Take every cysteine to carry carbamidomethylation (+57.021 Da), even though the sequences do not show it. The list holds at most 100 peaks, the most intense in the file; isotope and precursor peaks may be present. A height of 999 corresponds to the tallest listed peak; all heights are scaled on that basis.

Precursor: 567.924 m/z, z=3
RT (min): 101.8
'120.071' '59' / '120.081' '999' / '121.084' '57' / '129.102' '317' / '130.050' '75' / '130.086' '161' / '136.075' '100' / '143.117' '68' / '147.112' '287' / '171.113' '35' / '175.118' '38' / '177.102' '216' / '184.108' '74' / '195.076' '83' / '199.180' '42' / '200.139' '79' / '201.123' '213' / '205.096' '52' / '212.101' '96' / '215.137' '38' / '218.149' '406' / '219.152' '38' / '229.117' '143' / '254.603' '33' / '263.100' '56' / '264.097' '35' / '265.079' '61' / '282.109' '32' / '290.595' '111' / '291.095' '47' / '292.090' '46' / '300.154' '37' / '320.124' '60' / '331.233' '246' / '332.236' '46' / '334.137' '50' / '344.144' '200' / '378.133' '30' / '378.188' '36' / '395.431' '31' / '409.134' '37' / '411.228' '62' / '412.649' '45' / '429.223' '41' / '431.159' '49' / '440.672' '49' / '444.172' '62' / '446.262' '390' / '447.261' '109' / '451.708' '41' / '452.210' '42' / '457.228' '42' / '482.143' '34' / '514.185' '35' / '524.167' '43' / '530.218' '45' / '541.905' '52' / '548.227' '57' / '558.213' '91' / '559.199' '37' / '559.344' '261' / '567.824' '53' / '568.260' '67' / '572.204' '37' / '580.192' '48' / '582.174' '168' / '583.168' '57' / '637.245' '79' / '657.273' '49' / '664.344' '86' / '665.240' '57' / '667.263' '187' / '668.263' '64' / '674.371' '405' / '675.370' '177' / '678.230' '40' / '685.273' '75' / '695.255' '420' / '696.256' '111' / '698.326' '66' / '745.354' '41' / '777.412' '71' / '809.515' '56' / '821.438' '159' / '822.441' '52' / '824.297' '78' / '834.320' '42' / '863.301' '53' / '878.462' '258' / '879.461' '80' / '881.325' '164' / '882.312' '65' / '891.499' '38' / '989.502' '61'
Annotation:
F immonium: 120.08
F immonium+i: 121.08
y1-H2O: 129.10
y1-NH3: 130.09
y1: 147.11
GF-CO internal: 177.10
a2: 184.11
b2-NH3: 195.08
y2-H2O: 200.14
y2-NH3: 201.12
GF internal: 205.10
b2: 212.10
y2: 218.15
y2+i: 219.15
DI internal: 229.12
FD internal: 263.10
b3-NH3: 282.11
IEG internal: 300.15
GFD internal: 320.12
y3: 331.23
y3+i: 332.24
EGF internal: 334.14
DID internal: 344.14
y4: 446.26
y4+i: 447.26
DIDI internal: 457.23
y5: 559.34
b6: 582.17
a7: 667.26
a7+i: 668.26
y6: 674.37
y6+i: 675.37
b7-NH3: 678.23
b7: 695.26
b7+i: 696.26
y7: 821.44
y7+i: 822.44
b8: 824.30
b9-H2O: 863.30
y8: 878.46
y8+i: 879.46
b9: 881.33
Peptide: NPSSGDIEGFDIDIAK and an aluminium ion in place of three protons (+23.958 Da), position not fixed by the fragments (very likely, 90%)
Source protein: Glutamine ABC transporter (Glutamine-binding lipoprotein) (BATR1942_11435, A0ABM5LZH1)
Species: Bacillus atrophaeus
Observed mass: 1700.750 Da

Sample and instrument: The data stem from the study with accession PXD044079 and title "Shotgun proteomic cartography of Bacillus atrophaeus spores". Taxon: Bacillus atrophaeus ATCC 9372. Sample details: strain: ATCC 9372; material: spores; extract: SDS-PAGE single band, trypsin digest. Proteins were subjected to digestion with trypsin. Spectra from Q Exactive HF.